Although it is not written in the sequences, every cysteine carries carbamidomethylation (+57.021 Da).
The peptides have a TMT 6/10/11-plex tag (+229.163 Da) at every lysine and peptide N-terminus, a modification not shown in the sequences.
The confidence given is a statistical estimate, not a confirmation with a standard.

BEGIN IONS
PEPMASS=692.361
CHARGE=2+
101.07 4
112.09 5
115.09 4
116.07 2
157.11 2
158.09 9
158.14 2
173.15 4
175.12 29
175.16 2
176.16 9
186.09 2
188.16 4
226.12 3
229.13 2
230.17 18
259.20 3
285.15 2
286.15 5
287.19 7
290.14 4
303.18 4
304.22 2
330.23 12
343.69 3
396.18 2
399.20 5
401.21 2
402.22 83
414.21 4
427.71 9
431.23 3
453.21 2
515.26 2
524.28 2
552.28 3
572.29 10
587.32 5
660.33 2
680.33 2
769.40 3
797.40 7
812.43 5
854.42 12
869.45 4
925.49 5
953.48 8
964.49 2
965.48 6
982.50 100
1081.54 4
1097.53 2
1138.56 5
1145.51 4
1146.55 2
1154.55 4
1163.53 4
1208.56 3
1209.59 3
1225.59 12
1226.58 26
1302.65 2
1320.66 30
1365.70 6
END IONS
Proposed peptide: GDP[Oxidation]GPQGVQGAR (90%)
PTMs: oxidation on P3 | Elemental formula: C54[13C]4H95N18[15N]O20 | Share of listed intensity explained: 69% | Observed mass: 1382.707 Da
Fragment annotation:
imm Q 101.07
imm R-NH3 112.09
y1-H2O 157.11
y1-NH3 158.09
y1 175.12
int. QG 186.09
int. PQ 226.12
y2-NH3 229.13
whole tag 230.17
a1 259.20
int. QGV 285.15
y3-NH3 286.15
b1 287.19
y3 303.18
int. P[Oxidation]GPQ 396.18
b2 402.22
y4-NH3 414.21
y4 431.23
int. P[Oxidation]GPQG 453.21
b3 515.26
int. P[Oxidation]GPQGV 552.28
b4 572.29
y6 587.32
a6 769.40
b6 797.40
y8 812.43
b7 854.42
y9 869.45
a8 925.49
b8 953.48
y10-NH3 965.48
y10 982.50
b9 1081.54
y11 1097.53
b10 1138.56

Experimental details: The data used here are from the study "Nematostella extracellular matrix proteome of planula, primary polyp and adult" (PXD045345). The sample analysed here came from Nematostella vectensis. The digest was prepared with trypsin. Instrument: Q Exactive.